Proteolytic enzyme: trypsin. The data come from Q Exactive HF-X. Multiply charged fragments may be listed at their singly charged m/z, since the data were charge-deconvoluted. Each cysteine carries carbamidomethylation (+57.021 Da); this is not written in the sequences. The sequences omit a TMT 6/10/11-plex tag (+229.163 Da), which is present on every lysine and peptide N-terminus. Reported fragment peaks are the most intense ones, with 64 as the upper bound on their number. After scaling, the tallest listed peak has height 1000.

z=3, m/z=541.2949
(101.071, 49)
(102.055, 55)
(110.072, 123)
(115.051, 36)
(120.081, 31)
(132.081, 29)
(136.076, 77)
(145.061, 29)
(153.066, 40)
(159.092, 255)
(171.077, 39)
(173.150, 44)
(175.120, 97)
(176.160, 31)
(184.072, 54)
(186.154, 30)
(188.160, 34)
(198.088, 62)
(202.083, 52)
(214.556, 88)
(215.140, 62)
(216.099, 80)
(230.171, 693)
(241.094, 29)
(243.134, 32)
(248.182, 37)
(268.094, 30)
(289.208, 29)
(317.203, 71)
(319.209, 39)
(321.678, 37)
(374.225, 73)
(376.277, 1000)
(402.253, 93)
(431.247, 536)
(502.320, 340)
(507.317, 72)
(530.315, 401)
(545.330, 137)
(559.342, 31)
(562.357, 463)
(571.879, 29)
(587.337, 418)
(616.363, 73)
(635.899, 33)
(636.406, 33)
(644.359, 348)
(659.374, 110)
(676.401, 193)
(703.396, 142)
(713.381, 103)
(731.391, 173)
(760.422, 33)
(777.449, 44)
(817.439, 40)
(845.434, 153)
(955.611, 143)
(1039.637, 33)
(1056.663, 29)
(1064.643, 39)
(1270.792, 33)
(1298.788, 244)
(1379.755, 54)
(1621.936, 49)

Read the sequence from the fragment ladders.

Charge 3+ and m/z 541.2949 put the neutral mass of the precursor at 1620.863 Da.

y series from the C-terminal end, starting value H2O + H+ (19.018):
y1 376.277: +357.259 = K(+229.16)
y2 562.357: +186.080 = W
y3 676.401: +114.044 = N
y4 777.449: +101.048 = T
From the final y ion to the full peptide (MH+): 844.42 = a gap that this step does not resolve

b series, N-terminal residue first, counted from a proton (1.007):
b1 317.203: +316.196 = S with the terminal +229.16
b2 374.225: +57.022 = G
b3 431.247: +57.022 = G
b4 530.315: +99.068 = V
b5 587.337: +57.022 = G
b6 644.359: +57.022 = G
b7 731.391: +87.032 = S
b8 845.434: +114.043 = N

The spectrum matches SGGVGGSNTNWK, whose calculated mass is 1620.863 Da.

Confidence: 99%
Assigned peaks:
* 376.28 = y1
* 230.17 = intact tag
* 431.25 = b3
* 562.36 = y2
* 587.34 = b5
* 530.32 = b4
* 644.36 = b6
* 502.32 = a4
* 159.09 = imm. W
* 676.40 = y3
* 731.39 = b7
* 845.43 = b8
* 703.40 = a7
* 545.33 = y2-NH3
* 659.37 = y3-NH3
* 713.38 = b7-H2O
* 216.10 = int NT
* 374.23 = b2
* 616.36 = a6
* 317.20 = b1
* 198.09 = int NT-H2O
* 184.07 = int SN-H2O
* 202.08 = int SN
* 777.45 = y4
* 817.44 = a8
* 115.05 = int GG
* 760.42 = y4-NH3
* 559.34 = a5
* 145.06 = int GS
* 289.21 = a1